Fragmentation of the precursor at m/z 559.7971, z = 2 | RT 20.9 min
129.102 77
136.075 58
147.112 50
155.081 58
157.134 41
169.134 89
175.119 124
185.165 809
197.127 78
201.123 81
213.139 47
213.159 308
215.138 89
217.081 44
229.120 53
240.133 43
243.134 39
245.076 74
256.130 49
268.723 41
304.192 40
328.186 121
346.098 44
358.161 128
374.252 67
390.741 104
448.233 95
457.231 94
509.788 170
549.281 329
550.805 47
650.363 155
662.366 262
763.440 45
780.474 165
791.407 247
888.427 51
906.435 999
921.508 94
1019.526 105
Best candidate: VLDELTLC[Carbamidomethyl]R (fair) or VLDEITLC[Carbamidomethyl]R (speculative)
Observed mass: 1117.580 Da
Peaks accounted for for the first candidate: 175.119: y1, 185.165: a2, 197.127: internal-LT-H2O, 201.123: internal-LD-CO, 213.159: b2, 215.138: internal-LT, 217.081: internal-DE-CO, 229.120: internal-LD, 243.134: internal-EL, 245.076: internal-DE, 328.186: b3, 358.161: internal-LDE, 448.233: y3, 457.231: b4, 549.281: y4, 662.366: y5, 791.407: y6, 888.427: y7-H2O, 906.435: y7, 1019.526: y8

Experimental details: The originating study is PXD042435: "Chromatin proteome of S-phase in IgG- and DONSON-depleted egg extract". Source species: Xenopus laevis. Cleaved with trypsin. Data were collected on Orbitrap Fusion Lumos.